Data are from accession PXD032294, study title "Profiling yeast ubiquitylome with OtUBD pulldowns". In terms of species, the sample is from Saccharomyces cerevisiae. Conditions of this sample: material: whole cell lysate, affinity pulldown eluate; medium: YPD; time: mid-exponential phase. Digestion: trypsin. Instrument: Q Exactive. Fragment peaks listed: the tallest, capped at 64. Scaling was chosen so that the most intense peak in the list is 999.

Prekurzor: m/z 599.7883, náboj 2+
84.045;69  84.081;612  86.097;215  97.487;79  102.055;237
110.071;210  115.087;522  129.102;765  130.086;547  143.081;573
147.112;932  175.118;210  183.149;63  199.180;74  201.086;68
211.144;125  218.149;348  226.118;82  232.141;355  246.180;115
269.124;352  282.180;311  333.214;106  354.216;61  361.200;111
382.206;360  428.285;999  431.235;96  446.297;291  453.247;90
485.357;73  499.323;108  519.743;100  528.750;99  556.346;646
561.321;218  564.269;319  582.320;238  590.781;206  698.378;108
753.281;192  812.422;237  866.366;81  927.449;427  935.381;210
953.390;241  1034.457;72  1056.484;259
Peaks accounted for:
| m/z | ion |
|---|---|
| 147.112 | y1 +K |
| 246.180 | y2 +V |
| 333.214 | y3 +S |
| 446.297 | y4 +L |
| 561.321 | y5 +D |
| 698.378 | y6 +H |
| 812.422 | y7 +N |
| 927.449 | y8 +D |
| 1056.484 | y9 +E |
| 528.750 | y9 2+ |
| 564.269 | y10 2+ +A |
| 143.081 | b2 +AA |
| 753.281 | b7 |
| 866.366 | b8 +L |
| 953.390 | b9 +S |
| 129.102 | y1-H2O |
| 130.086 | y1-NH3 |
| 428.285 | y4-H2O |
| 519.743 | y9-H2O 2+ |
| 935.381 | b9-H2O |
| 1034.457 | b10-H2O |
| 115.087 | a2 |
| 590.781 | precursor-H2O 2+ |
| 201.086 | internal-AE |
| 84.045 | immonium E-H2O |
| 84.081 | immonium K-NH3 |
| 86.097 | immonium L/I |
| 102.055 | immonium E |
| 110.071 | immonium H |
Proposed sequence: AAEDNHDLSVK [99%]
Chemical formula: C49H79N15O20 | Calculated mass: 1197.5626 Da | Protein match: Protein EFR3 (EFR3, Q03653) | Precursor neutral mass: 1197.562 Da